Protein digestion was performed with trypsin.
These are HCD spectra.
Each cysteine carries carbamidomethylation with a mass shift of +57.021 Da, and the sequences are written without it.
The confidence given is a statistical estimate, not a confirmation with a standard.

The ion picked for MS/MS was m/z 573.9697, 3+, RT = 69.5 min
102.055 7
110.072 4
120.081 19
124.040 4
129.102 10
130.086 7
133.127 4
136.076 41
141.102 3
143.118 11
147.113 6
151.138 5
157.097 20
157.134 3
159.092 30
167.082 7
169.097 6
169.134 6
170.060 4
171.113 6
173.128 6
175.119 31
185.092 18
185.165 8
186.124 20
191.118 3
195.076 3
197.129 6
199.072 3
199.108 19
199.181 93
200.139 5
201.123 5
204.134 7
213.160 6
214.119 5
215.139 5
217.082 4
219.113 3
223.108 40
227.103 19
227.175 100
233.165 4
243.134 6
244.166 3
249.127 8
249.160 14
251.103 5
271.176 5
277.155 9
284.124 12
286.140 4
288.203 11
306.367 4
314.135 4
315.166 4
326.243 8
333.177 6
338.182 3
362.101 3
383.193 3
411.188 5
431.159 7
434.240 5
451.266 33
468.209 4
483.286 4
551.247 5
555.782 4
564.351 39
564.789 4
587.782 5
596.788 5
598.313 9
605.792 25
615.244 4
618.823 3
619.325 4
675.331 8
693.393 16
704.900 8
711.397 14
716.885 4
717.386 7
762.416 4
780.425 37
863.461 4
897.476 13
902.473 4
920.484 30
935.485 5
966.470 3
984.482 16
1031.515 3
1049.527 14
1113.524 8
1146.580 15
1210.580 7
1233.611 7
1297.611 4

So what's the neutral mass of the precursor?
Neutral mass = 3 × (m/z − 1.00728) = 1718.887 Da.

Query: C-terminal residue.
Arginine, R.

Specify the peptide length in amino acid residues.
Peptide length = 15 residues.

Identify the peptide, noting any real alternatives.
LLVPSPEGM(ox)SEIYLR
Probability: 99%

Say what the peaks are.
175.119 -> y1 | 288.203 -> y2 | 451.266 -> y3 | 564.351 -> y4 | 693.393 -> y5 | 780.425 -> y6 | 984.482 -> y8 | 1113.524 -> y9 | 1210.580 -> y10 | 605.792 -> y10^2 | 1297.611 -> y11 | 227.175 -> b2 | 326.243 -> b3 | 271.176 -> y2-17 | 434.240 -> y3-17 | 762.416 -> y6-18 | 863.461 -> y7-64 | 920.484 -> y8-64 | 966.470 -> y8-18 | 1049.527 -> y9-64 | 1146.580 -> y10-64 | 596.788 -> y10-18^2 | 1233.611 -> y11-64 | 199.181 -> a2 | 157.097 -> int(PS-28) | 167.082 -> int(PS-18) | 169.134 -> int(VP-28) | 185.092 -> int(PS) | 185.165 -> int(LV-28) | 197.129 -> int(VP) | 199.072 -> int(SE-18) | 199.108 -> int(PE-28) | 213.160 -> int(LV) | 215.139 -> int(EI-28) | 217.082 -> int(SE) | 227.103 -> int(PE) | 243.134 -> int(EI) | 249.160 -> int(IY-28) | 277.155 -> int(IY) | 284.124 -> int(PEG) | 314.135 -> int(SPE) | 411.188 -> int(PSPE) | 431.159 -> int(PEGM(ox)) | 468.209 -> int(PSPEG) | 615.244 -> int(PSPEGM(ox)) | 102.055 -> imm. E | 136.076 -> imm. Y

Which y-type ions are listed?
y1, y2, y3, y4, y5, y6, y8, y9, y10 and y11.

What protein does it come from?
Fermitin family homolog 3 (FERMT3, Q86UX7), residues 424 to 438.

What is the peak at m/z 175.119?
Identity of m/z 175.119: y1 - the last residue (R), charge 1+.

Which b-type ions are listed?
b2 and b3.